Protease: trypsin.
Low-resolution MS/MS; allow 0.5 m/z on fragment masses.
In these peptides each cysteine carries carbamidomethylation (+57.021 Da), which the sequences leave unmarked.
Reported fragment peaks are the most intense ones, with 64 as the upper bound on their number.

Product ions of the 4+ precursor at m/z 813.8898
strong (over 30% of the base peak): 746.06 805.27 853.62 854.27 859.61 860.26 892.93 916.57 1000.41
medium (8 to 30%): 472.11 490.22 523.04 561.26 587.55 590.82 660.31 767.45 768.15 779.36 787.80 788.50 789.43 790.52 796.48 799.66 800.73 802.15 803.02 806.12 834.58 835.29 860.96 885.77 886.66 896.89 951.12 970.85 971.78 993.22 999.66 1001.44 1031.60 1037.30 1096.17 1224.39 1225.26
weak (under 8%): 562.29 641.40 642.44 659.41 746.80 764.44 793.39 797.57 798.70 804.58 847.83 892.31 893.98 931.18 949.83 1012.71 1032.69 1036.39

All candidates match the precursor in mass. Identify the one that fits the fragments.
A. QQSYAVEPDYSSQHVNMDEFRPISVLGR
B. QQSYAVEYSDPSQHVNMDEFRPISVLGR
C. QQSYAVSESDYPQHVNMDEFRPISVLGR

Best fit: A
For the b and y ions, the match counts are 17 for A, 15 for B and 15 for C.

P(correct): 0.99
Labelled peaks: 490.22: b4-NH3; 523.04: y9²⁺; 561.26: b5-NH3; 562.29: b5-NH3 M+1; 587.55: y10²⁺; 590.82: y15³⁺; 659.41: b6-H2O; 660.31: b6-NH3; 746.06: y19³⁺; 767.45: y13²⁺; 859.61: y22³⁺; 860.26: b15²⁺; 885.77: y15²⁺; 892.93: y23³⁺; 916.57: y24³⁺; 949.83: y16²⁺; 993.22: y17²⁺; 999.66: y26³⁺; 1000.41: b9-H2O; 1031.60: b18-H2O²⁺; 1096.17: b19-H2O²⁺; 1224.39: y21²⁺